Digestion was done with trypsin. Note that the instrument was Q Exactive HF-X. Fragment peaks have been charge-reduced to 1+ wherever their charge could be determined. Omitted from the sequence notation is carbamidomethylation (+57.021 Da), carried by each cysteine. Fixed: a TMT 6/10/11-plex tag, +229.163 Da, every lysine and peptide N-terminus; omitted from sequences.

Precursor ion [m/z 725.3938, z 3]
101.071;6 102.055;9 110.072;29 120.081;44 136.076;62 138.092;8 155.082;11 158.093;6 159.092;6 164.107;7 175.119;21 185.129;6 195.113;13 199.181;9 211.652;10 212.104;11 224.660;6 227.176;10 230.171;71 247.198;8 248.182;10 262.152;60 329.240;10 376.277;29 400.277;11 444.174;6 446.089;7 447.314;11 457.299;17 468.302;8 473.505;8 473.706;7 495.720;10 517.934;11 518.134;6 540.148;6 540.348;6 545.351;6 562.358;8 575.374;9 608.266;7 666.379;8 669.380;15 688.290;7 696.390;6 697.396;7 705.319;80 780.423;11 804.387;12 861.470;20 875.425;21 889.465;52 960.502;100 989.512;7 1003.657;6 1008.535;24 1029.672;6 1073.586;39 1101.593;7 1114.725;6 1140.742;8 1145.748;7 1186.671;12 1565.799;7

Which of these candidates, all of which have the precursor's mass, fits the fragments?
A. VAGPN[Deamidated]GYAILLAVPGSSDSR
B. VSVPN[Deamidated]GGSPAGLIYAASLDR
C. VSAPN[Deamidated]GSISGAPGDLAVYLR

A fits best.

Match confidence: 0.98
Labelled peaks:
| m/z | ion |
|---|---|
| 136.076 | Imm-Y |
| 155.082 | internal GP |
| 158.093 | y1-NH3+ |
| 175.119 | y1+ |
| 185.129 | internal AI |
| 199.181 | internal IL-CO |
| 227.176 | internal IL |
| 230.171 | tag ion |
| 262.152 | y2+ |
| 329.240 | b1+ |
| 400.277 | b2+ |
| 444.174 | internal PGSSD |
| 457.299 | b3+ |
| 608.266 | y6+ |
| 669.380 | b5+ |
| 688.290 | y7-NH3+ |
| 705.319 | y7+ |
| 804.387 | y8+ |
| 861.470 | a7+ |
| 875.425 | y9+ |
| 889.465 | b7+ |
| 960.502 | b8+ |
| 1073.586 | b9+ |
| 1101.593 | y11+ |
| 1186.671 | b10+ |